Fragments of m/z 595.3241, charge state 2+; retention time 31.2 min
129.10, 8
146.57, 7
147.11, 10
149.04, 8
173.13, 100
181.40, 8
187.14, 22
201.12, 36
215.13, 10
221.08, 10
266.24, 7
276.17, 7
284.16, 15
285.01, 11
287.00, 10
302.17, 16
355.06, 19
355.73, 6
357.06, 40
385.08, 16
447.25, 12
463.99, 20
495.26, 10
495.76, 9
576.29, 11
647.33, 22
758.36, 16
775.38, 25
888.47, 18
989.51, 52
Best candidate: TVTIQAEGKDK
Match confidence: 99%
Modifications: none
Formula: C50H88N14O19
Share of listed intensity explained: 68%
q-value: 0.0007
Neutral mass: 1188.634 Da
Fragment assignments: y1-H2O 129.10 | y1 147.11 | a2 173.13 | int TI-CO 187.14 | b2 201.12 | int TI 215.13 | b3-H2O 284.16 | b3 302.17 | y4 447.25 | y9++ 495.26 | y5 576.29 | y6 647.33 | y7-NH3 758.36 | y7 775.38 | y8 888.47 | y9 989.51

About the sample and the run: Conditions of this sample: organism: Nicotiana benthamiana. Enzyme: trypsin. Acquired on Orbitrap Exploris 480 with HCD.